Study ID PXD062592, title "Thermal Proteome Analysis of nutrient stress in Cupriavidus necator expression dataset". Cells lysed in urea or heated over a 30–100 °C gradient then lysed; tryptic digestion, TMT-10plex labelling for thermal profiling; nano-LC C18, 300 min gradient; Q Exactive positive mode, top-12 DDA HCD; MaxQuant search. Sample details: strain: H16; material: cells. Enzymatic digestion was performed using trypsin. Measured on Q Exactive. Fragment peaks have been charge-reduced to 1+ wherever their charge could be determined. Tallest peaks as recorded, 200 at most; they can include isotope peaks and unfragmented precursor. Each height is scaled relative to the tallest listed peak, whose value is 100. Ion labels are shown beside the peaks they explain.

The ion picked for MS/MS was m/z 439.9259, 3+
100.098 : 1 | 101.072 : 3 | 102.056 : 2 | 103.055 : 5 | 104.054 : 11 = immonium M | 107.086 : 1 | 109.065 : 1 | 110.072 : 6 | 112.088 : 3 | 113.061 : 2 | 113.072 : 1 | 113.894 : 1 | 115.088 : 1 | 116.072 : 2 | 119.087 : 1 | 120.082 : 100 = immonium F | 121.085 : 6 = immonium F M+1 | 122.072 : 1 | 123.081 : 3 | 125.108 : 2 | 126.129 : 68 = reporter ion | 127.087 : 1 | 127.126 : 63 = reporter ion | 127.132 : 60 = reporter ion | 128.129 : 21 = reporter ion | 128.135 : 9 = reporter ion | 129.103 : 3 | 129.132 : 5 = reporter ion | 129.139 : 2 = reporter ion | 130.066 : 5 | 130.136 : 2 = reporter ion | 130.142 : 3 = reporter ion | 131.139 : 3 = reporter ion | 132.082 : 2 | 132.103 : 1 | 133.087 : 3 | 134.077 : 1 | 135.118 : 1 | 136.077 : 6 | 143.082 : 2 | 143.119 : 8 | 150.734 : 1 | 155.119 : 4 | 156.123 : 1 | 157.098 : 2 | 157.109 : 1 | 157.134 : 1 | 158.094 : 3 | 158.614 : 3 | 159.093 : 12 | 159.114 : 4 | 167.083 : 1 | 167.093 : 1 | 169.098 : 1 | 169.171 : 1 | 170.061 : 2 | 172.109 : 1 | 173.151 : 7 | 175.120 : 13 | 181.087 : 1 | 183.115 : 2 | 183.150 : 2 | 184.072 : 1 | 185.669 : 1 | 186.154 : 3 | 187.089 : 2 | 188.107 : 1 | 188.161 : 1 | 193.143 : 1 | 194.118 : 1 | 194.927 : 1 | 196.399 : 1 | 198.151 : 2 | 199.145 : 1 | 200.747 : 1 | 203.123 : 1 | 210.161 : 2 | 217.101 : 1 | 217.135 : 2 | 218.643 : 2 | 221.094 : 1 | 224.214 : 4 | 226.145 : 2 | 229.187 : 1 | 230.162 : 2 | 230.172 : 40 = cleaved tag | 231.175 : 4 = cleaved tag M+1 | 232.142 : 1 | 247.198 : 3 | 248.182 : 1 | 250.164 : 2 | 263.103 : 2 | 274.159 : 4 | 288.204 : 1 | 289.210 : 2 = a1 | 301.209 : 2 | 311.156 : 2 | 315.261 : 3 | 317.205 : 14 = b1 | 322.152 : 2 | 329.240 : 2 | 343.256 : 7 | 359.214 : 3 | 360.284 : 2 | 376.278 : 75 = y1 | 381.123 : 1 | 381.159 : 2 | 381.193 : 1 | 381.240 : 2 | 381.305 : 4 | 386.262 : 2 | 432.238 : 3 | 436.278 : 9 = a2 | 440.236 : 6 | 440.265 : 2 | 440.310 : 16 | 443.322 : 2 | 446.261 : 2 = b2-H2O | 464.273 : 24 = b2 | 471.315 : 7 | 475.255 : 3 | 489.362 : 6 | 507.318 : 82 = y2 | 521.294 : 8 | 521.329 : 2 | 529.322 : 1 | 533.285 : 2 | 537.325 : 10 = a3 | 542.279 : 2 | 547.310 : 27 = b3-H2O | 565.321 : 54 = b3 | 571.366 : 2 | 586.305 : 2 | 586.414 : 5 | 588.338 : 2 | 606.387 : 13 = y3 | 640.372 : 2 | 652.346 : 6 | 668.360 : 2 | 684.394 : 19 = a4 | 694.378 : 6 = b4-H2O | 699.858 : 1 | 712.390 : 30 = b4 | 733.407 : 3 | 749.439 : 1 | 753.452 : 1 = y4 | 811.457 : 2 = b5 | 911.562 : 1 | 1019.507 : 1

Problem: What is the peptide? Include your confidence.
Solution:
1. [TMT6plex]-SFTFVMK[TMT6plex], probability 99%

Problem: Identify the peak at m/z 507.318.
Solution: The peak at m/z 507.318 comes from y2, that is, the last 2 residues (MK), charge 1+.

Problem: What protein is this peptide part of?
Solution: Large ribosomal subunit protein uL11 (rplK, Q0K602), residues 66 to 72.

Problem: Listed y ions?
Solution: y1, y2, y3 and y4.